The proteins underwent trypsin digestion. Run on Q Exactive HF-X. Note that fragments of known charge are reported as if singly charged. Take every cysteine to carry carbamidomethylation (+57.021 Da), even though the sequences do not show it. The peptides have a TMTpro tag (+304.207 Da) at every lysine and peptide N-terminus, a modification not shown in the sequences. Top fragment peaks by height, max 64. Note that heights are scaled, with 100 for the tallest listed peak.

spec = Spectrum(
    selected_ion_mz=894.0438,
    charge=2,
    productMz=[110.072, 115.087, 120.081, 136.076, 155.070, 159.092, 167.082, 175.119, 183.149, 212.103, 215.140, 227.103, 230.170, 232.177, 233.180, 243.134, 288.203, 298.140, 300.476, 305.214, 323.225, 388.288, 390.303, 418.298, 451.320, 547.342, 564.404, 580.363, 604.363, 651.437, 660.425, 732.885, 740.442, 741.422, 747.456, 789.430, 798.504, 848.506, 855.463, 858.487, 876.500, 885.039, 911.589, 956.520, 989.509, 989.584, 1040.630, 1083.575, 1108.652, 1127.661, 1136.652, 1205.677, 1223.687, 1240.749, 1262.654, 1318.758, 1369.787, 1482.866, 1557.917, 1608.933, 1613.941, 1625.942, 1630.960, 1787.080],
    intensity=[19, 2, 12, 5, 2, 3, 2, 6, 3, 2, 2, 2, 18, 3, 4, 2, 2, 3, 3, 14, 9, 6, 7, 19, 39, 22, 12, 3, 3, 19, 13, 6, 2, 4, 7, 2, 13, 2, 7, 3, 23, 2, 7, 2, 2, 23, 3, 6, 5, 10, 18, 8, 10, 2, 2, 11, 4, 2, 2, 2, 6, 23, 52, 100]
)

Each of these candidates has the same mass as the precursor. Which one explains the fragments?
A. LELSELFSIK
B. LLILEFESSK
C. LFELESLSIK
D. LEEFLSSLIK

(A)
Matching the b and y ions to the spectrum gives 17 for A, 3 for B, 8 for C and 7 for D.

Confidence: very high
Annotation:
- imm. F, 120.081
- int(EL-CO), 215.140
- int(EL), 243.134
- cleaved tag, 305.214
- a1+, 390.303
- b1+, 418.298
- y1+, 451.320
- b2+, 547.342
- y2+, 564.404
- y3+, 651.437
- b3+, 660.425
- b4+, 747.456
- y4+, 798.504
- a5+, 848.506
- b5-H2O+, 858.487
- b5+, 876.500
- prec-H2O++, 885.039
- y5+, 911.589
- b6+, 989.584
- y6+, 1040.630
- a7+, 1108.652
- y7+, 1127.661
- b7+, 1136.652
- b8-H2O+, 1205.677
- b8+, 1223.687
- y8+, 1240.749
- b9-H2O+, 1318.758
- y9+, 1369.787
- prec+, 1787.080